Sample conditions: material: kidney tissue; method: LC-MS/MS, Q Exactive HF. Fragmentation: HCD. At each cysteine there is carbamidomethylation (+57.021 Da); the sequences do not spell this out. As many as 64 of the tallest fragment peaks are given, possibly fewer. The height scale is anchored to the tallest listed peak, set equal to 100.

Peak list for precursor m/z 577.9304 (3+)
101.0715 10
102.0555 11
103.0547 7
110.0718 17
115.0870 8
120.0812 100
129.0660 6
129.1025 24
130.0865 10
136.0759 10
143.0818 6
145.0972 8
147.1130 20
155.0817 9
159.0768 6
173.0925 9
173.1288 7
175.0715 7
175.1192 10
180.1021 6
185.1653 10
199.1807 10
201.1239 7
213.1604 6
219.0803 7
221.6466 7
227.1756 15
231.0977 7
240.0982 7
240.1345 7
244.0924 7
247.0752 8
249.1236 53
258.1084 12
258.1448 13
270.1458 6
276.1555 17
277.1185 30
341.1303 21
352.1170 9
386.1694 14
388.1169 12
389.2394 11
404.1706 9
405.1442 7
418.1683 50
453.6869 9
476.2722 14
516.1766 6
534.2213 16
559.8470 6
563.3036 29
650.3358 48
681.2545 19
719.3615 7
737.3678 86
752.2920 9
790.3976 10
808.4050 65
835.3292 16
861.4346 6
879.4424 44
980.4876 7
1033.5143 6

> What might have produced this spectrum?
FEQEM(ox)ATAASSSSLEK, probability 99%

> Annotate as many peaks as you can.
120.08 → F immonium
737.37 → y7
808.41 → y8
249.12 → a2
650.34 → y6
879.44 → y9
277.12 → b2
563.30 → y5
129.10 → y1-H2O
147.11 → y1
681.25 → b5
276.16 → y2
534.22 → b4
835.33 → b7-H2O
476.27 → y4
258.14 → y2-H2O
258.11 → int. EQ
102.06 → E immonium
389.24 → y3
130.09 → y1-NH3
101.07 → Q immonium
790.40 → y8-H2O
155.08 → int. AT-H2O
752.29 → b6
173.09 → int. AT
145.10 → int. AT-CO
115.09 → int. AA-CO
173.13 → int. SL-CO
980.49 → y10
175.07 → int. SS
405.14 → int. QEM(ox)
240.10 → int. EQ-H2O
719.36 → y7-H2O
219.08 → int. M(ox)A
201.12 → int. SL
861.43 → y9-H2O
143.08 → int. AA
1033.51 → y11-H2O
159.08 → int. AS

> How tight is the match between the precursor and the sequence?
theoretical_mz=577.9296; error=+1.4 ppm.